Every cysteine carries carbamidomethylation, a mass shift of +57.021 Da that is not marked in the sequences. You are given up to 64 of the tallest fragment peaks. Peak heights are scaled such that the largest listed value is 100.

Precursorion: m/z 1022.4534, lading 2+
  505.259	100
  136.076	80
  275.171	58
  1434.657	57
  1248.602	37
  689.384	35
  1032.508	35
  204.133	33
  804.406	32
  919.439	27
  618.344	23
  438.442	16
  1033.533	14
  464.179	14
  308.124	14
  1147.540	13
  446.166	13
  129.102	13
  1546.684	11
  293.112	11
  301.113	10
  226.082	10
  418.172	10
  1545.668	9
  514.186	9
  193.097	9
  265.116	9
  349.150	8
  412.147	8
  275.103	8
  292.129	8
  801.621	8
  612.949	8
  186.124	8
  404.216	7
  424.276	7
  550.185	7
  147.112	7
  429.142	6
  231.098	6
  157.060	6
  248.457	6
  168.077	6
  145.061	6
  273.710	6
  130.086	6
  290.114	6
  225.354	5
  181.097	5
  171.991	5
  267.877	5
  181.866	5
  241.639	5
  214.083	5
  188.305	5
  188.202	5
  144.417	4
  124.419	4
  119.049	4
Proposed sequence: SSSGYQGETDLN(deam)DAITEAGK
Reliability: 0.99
Modified residues: deamidation on N12 | Monoisotopic mass: 2042.8916 Da | Mass error: +0.3 ppm | Protein: Sorting nexin-9 (SNX9, Q9Y5X1) | Protein's organism: Homo sapiens | Measured neutral mass: 2042.892 Da | Order not shown by the fragments: S1-Q6, G7-E8
Ions assigned: y1-H2O = 129.102, y1-NH3 = 130.086, immonium Y = 136.076, internal-SG = 145.061, y1 = 147.112, b2-H2O = 157.060, y2-H2O = 186.124, y2 = 204.133, internal-ET = 231.098, y3 = 275.171, internal-SGY-H2O = 290.114, internal-YQ = 292.129, b4-H2O = 301.113, internal-SGY = 308.124, internal-GYQ = 349.150, y4 = 404.216, b5-H2O = 464.179, y5 = 505.259, y6 = 618.344, y7 = 689.384, y8 = 804.406, y9 = 919.439, y10 = 1032.508, y11 = 1147.540, y12 = 1248.602, y14 = 1434.657

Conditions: Sample: Homo sapiens. Acquired with HCD fragmentation.